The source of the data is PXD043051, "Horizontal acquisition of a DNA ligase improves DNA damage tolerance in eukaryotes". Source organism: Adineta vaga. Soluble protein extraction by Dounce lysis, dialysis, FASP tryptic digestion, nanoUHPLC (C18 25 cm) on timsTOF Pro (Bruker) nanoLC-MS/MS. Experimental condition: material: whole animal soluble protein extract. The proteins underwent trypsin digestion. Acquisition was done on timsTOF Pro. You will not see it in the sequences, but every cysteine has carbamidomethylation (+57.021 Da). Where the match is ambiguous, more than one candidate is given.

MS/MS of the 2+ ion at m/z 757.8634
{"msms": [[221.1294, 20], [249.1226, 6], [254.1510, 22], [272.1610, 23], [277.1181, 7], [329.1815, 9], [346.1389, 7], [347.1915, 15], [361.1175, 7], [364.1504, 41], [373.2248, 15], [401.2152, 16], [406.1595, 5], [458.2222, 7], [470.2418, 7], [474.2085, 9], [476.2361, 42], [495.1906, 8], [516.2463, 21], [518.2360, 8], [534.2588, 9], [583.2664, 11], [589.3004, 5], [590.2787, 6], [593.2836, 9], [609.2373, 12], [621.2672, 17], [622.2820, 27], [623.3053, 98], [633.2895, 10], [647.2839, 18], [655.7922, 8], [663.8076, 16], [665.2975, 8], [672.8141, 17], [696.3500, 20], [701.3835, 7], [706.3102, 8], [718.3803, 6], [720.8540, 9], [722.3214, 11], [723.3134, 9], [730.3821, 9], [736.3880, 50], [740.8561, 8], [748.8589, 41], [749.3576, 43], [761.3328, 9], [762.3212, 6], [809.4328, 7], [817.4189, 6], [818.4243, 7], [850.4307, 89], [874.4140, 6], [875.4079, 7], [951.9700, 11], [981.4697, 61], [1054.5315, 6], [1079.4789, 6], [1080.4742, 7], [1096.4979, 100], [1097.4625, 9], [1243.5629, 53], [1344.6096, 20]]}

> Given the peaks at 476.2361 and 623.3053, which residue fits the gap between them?
The match is phenylalanine (F): gap 147.0692, residue mass 147.0684.

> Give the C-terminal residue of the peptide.
Residue: lysine (K).

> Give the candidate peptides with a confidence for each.
GLTFDMNLFEEAK (prob. 0.99)

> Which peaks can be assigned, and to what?
ion	m/z
y9	1096.50
y5	623.31
y7	850.43
y8	981.47
y10	1243.56
y6	736.39
prec-NH3^2	749.36
y4	476.24
prec-H2O^2	748.86
int(TFD)	364.15
y10^2	622.28
b3	272.16
b3-H2O	254.15
b5-H2O	516.25
y11	1344.61
int(TF-CO)	221.13
b6-H2O	647.28
y11^2	672.81
y11-H2O^2	663.81
b4-H2O	401.22
y3	347.19
b7-H2O	761.33
b5	534.26
y3-H2O	329.18
b6	665.30
int(TFDM)	495.19
int(TFD-H2O)	346.14
b8-NH3	875.41
int(DMN)	361.12
y9-NH3 isotope	1080.47
y4-H2O	458.22
int(FE)	277.12
b8-H2O	874.41
y6-H2O	718.38
b7-NH3	762.32
int(TF)	249.12
y9-NH3	1079.48
int(FEE)	406.16

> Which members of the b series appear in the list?
b3, b5 and b6.

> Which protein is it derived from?
Alanine--tRNA ligase (BJG266_LOCUS12305, A0A814C1L0, Adineta steineri), residues 444 to 456; it is shared, with other genes numbering 1.

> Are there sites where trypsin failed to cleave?
Zero missed sites.

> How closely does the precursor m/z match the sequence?
Error 0.0 ppm vs. calculated m/z 757.8634.